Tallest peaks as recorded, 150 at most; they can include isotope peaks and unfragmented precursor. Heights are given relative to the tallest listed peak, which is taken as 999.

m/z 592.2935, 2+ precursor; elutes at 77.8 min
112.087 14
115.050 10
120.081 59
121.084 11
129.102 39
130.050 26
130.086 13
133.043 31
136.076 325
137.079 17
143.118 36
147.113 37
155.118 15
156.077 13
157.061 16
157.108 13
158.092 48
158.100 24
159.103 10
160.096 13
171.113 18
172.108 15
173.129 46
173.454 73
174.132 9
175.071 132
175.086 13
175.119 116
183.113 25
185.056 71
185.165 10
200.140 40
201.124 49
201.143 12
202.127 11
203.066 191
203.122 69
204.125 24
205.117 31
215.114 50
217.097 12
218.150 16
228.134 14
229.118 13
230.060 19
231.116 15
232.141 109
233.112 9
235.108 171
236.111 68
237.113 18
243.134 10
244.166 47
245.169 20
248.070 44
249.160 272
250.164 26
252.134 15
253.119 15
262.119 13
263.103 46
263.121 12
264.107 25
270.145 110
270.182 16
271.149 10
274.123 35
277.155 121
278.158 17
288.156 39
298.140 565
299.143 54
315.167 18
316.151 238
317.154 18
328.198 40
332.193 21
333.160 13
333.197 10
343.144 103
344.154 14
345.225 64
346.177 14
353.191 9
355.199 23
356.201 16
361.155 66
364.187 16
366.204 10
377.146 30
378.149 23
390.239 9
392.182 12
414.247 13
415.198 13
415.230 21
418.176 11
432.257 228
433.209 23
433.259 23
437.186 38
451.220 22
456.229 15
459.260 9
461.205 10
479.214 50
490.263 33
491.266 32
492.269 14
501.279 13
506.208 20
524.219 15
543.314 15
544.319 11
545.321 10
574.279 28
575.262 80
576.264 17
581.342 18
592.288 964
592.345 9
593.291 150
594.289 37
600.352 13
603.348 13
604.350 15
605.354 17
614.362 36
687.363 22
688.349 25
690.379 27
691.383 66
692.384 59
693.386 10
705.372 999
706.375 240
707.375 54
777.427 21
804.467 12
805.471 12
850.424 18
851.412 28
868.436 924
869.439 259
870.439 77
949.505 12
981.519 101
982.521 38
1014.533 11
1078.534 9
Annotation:
- y1 +R, 175.119
- y2 +G, 232.141
- y3 +I, 345.225
- y4 +S, 432.257
- y6 +IC(+57.02), 705.372
- y6++, 353.191
- y7 +Y, 868.436
- y8 +L, 981.519
- b2 +DS, 203.066
- b3 +L, 316.151
- b4 +Y, 479.214
- y1-H2O, 157.108
- y1-NH3, 158.092
- y2-NH3, 215.114
- y3-NH3, 328.198
- y4-H2O, 414.247
- y4-NH3, 415.230
- y5-NH3, 575.262
- y6-H2O, 687.363
- y6-NH3, 688.349
- y7-H2O, 850.424
- y7-NH3, 851.412
- b2-H2O, 185.056
- b3-H2O, 298.140
- b4-H2O, 461.205
- a2, 175.071
- a3, 288.156
- a4, 451.220
- int. IG-CO, 143.118
- int. IG, 171.113
- int. SL-CO, 173.129
- int. SL-H2O, 183.113
- int. SL, 201.124
- int. C(+57.02)S-H2O, 230.060
- int. C(+57.02)S, 248.070
- int. LY-CO, 249.160
- int. IC(+57.02), 274.123
- int. LY, 277.155
- int. IC(+57.02)S-H2O, 343.144
- int. SLY-H2O, 346.177
- int. IC(+57.02)S, 361.155
- int. SLY, 364.187
- int. LYI, 390.239
- int. C(+57.02)SIG, 418.176
- int. YIC(+57.02), 437.186
- int. YIC(+57.02)S, 524.219
- immonium R-NH3, 112.087
- immonium C(cam), 133.043
- immonium Y, 136.076
- immonium Y isotope, 137.079
- int. SL-CO isotope, 174.132
- int. SL isotope, 202.127
- int. LY-CO isotope, 250.164
- int. LY isotope, 278.158
- b3-H2O isotope, 299.143
- b3 isotope, 317.154
- y4 isotope, 433.259
- y5-NH3 isotope, 576.264
- y6 isotope, 706.375
- y6 2nd isotope, 707.375
- y7 isotope, 869.439
- y7 2nd isotope, 870.439
- y8 isotope, 982.521
Proposed sequence: DSLYIC(+57.02)SIGR, secure, 99%
Modifications: carbamidomethylation on C6 | Elemental formula: C50H82N14O17S | Theoretical neutral mass: 1182.5703 Da | Mass error: +1.8 ppm | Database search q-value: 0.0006 | Protein: Tetratricopeptide repeat protein (HMPREF0397_0477, D5RB92) | Species: Fusobacterium nucleatum

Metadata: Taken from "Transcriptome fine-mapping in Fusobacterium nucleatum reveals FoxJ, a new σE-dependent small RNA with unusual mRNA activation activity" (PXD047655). Sample species: Fusobacterium nucleatum subsp. nucleatum ATCC 23726. The sample: strain: ATCC 23726; material: cells; genome: NZ_CP028109.1. The protein sample was treated with trypsin for digestion. The measurements used Orbitrap Fusion as the mass spectrometer and HCD for fragmentation.